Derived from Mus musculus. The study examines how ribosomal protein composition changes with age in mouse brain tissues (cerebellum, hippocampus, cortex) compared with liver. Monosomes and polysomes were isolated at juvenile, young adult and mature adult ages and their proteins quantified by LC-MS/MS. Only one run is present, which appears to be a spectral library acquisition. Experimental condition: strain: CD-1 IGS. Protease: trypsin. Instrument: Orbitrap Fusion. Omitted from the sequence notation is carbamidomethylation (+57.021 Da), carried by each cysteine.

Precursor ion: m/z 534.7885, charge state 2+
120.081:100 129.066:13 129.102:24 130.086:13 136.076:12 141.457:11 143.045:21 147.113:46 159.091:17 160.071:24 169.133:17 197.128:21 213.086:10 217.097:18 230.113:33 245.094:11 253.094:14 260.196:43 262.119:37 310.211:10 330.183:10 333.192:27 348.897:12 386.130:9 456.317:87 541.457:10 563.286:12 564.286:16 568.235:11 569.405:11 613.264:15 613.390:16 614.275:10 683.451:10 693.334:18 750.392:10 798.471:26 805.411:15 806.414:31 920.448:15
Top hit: (fo)-GGQDNIPVLK
Probability correct: 0.85
Mods: formylation on the N-terminus
Precursor mass error: +1.2 ppm
Intensity explained: 38%
Cleavages seen: 7 of 9
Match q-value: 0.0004
Organism: Mus musculus
Measured neutral mass: 1067.562 Da
Peak labels:
y(1) +K: 147.113
y(2) +L: 260.196
y(4) +PV: 456.317
y(5) +I: 569.405
y(6) +N: 683.451
y(7) +D: 798.471
b(2) +(fo)-GG: 143.045
b(4) +QD: 386.130
b(6) +NI: 613.264
y(1)-H2O: 129.102
y(1)-NH3: 130.086
b(3)-H2O: 253.094
IPV internal: 310.211